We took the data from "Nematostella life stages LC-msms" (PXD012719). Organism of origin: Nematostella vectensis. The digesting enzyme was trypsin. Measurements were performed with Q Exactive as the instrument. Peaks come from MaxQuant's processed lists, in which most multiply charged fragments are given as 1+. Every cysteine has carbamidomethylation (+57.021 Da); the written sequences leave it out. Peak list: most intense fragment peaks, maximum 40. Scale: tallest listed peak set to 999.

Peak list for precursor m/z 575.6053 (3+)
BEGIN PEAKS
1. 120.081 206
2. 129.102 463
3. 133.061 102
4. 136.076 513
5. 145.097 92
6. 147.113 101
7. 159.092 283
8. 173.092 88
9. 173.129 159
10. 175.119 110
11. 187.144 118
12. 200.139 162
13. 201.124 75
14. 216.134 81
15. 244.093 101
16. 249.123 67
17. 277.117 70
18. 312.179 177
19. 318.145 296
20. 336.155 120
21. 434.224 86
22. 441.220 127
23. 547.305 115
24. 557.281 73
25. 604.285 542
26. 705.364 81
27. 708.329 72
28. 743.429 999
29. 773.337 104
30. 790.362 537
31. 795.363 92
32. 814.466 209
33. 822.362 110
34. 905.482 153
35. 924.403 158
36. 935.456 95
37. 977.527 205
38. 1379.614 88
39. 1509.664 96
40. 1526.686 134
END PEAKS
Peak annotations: y1 = 175.119; y2 = 312.179; y3 = 441.220; y4 = 604.285; y5 = 790.362; y11 = 1509.664; b2 = 216.134; b6 = 708.329; b7 = 822.362; b8 = 935.456; y5-NH3 = 773.337; int(FE-CO) = 249.123; int(FE) = 277.117; immonium F = 120.081; immonium Y = 136.076; immonium W = 159.092
Candidates:
1) SKFEESNIWYEHR	confident
Precursor error: -0.8 ppm | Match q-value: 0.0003 | Protein: Isocitrate dehydrogenase [NADP] (NEMVEDRAFT_v1g185113, A7S378) | Position in protein: 236-248 | Observed mass: 1723.794 Da | Order not fixed by the main ion series: S1-K2, F3-S6